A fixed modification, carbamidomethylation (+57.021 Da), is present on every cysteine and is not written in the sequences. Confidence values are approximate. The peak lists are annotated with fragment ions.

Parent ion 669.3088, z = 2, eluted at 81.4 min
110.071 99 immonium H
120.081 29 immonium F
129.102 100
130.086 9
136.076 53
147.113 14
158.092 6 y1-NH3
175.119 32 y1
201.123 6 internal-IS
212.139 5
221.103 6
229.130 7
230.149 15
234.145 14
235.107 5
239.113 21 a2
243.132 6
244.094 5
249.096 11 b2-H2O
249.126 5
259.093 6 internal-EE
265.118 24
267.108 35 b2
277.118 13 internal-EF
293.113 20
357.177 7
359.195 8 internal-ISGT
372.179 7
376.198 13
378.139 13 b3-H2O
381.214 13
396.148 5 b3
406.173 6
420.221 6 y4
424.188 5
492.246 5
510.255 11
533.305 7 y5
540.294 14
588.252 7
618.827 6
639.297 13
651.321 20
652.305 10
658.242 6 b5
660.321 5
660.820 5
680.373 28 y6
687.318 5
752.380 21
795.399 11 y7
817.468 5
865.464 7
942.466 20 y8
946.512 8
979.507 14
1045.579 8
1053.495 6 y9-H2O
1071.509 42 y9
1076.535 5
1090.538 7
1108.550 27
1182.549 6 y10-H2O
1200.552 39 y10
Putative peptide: HEEFDFISGTR
Probability: 0.99
Mods: none
Intensity explained: 45%
Bond coverage: 8 of 10
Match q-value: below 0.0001
Precursor neutral mass: 1336.603 Da
Order taken from the database: S8-T10

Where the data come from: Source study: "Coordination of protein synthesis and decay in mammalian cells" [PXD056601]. The sample analysed here came from Mus musculus. Digestion: trypsin. Setup: Orbitrap Exploris 480, HCD.